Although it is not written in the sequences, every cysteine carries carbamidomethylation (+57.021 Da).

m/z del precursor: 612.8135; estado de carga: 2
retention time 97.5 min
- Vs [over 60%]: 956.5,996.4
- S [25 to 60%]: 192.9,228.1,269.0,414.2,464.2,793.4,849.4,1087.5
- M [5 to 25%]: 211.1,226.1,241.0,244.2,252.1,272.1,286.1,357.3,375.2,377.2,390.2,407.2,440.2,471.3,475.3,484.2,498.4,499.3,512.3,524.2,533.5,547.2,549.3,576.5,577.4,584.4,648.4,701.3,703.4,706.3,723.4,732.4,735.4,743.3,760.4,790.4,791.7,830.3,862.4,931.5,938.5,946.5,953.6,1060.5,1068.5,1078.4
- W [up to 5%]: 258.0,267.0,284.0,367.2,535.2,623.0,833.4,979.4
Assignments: 377.2 [y3], 524.2 [y4], 793.4 [y7], 956.5 [y8], 1087.5 [y9], 269.0 [b2], 701.3 [b6], 475.3 [b8²⁺], 1078.4 [b9], 258.0 [y2-H2O], 938.5 [y8-H2O], 252.1 [b2-NH3], 414.2 [b3-H2O], 830.3 [b7-H2O], 931.5 [b8-H2O], 1060.5 [b9-H2O], 241.0 [a2]
Likeliest peptide: HMYGIVFTEK
Probability: 0.99
Modifications: none
Elemental formula: C57H85N13O15S
Calculated monoisotopic mass: 1223.6009 Da
Precursor neutral mass: 1223.612 Da
Order not fixed by the main ion series: G4-V6

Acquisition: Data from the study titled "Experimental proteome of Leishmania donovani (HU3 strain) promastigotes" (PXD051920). The sample comes from Leishmania donovani. Conditions of this sample: strain: HU3; material: promastigote cells; time: mid-logarithmic growth phase; medium: RPMI with 10% fetal bovine serum and hemin. Proteolytic enzyme: trypsin. Spectra from LTQ Orbitrap Velos. Fragments were measured at unit resolution, so match them within 0.5 m/z.